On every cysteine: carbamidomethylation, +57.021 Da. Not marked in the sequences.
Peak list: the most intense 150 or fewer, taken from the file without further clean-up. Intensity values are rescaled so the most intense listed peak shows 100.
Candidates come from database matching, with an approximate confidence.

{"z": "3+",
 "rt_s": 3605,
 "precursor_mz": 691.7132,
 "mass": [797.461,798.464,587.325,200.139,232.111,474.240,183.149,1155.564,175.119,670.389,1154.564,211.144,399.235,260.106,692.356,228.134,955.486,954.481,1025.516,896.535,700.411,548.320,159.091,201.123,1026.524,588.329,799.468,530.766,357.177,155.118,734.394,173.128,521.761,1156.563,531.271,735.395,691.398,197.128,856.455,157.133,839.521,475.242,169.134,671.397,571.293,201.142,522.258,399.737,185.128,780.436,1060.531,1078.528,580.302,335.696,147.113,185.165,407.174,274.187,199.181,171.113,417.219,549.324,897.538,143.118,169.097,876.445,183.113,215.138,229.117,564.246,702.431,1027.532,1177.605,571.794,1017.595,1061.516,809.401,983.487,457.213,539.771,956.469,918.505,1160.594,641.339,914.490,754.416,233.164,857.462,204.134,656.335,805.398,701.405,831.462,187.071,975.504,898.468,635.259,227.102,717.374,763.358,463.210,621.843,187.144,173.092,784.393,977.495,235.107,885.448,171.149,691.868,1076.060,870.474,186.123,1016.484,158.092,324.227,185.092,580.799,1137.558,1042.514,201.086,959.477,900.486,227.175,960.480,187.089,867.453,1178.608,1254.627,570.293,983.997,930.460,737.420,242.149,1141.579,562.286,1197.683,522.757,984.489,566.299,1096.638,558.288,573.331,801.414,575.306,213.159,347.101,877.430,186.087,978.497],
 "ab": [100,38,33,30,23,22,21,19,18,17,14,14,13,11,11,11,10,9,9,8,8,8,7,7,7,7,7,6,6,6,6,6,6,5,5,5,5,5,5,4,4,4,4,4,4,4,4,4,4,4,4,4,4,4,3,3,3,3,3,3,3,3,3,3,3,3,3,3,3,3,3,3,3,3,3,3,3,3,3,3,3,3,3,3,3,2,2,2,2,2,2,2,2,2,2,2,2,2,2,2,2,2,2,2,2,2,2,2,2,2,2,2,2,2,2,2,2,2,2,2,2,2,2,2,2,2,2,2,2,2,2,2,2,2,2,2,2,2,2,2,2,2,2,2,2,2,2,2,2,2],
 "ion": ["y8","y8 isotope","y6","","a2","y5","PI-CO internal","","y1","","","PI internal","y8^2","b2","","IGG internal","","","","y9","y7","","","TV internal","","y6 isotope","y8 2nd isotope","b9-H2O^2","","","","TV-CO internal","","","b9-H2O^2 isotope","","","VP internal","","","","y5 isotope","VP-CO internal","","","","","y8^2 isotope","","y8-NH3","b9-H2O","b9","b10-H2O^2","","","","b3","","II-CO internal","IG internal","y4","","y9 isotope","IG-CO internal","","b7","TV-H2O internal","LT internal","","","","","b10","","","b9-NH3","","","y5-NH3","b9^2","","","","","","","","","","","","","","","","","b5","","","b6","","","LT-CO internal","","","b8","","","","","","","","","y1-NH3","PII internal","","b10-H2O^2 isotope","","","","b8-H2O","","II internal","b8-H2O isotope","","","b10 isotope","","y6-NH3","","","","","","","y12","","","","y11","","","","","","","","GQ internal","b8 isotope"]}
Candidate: CVFNNKLTTVVPIIGGGQR
How sure: near certain
Mods: only the fixed ones; Elemental formula: C91H153N27O26S; Monoisotopic mass: 2072.1201 Da; Precursor error: -1.1 ppm; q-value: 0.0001; Neutral mass: 2072.118 Da; Stretches of unproven order: C1-V2, G16-Q18

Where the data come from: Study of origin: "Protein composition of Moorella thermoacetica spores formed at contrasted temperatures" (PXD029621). Source organism: Moorella thermoacetica ATCC 39073. Spores lysed by bead beating, proteins given a short SDS-PAGE migration and in-gel trypsin digestion; nanoLC C18 75-min gradient on a Q Exactive Plus, data-dependent HCD, label-free spectral counting. The sample: strain: ATCC 39073; material: spores; treatment: sporulation at 55 °C; medium: meat liver agar; extract: total spore protein extract. Proteins were cut into peptides with trypsin. Data were collected with HCD fragmentation on Exactive Plus.